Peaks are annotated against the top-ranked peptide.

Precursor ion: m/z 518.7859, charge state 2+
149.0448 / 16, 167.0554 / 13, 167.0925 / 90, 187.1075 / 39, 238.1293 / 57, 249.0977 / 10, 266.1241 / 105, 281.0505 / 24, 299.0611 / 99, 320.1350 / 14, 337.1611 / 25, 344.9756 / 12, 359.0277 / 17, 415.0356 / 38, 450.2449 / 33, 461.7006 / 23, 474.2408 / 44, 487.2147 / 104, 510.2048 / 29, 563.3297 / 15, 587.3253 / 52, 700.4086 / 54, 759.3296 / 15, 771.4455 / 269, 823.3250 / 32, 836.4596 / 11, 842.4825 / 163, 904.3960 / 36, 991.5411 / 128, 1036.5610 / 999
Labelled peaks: 474.24: y5, 587.33: y6, 700.41: y7, 771.45: y8, 842.48: y9, 266.12: b2, 337.16: b3, 450.24: b4, 563.33: b5, 167.09: a1, 238.13: a2, 1036.56: prec
Top hit: H(cam)AALLGGGQR
Assignment confidence: possible
Next best: (cam)-HAALLGGGQR, unlikely
The peaks do not settle the modification site.
Species: Mus musculus

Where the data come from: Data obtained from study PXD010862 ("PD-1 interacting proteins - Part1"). Sample source (organism): Mus musculus. The sample: material: CD4+ effector T cells; extract: Strep-Tactin affinity purification of PD-1 complexes. Enzymatic digestion was performed using trypsin. Instrument for these spectra: Orbitrap Fusion Lumos. Where isotope peaks gave a fragment's charge, it was converted to its singly charged m/z.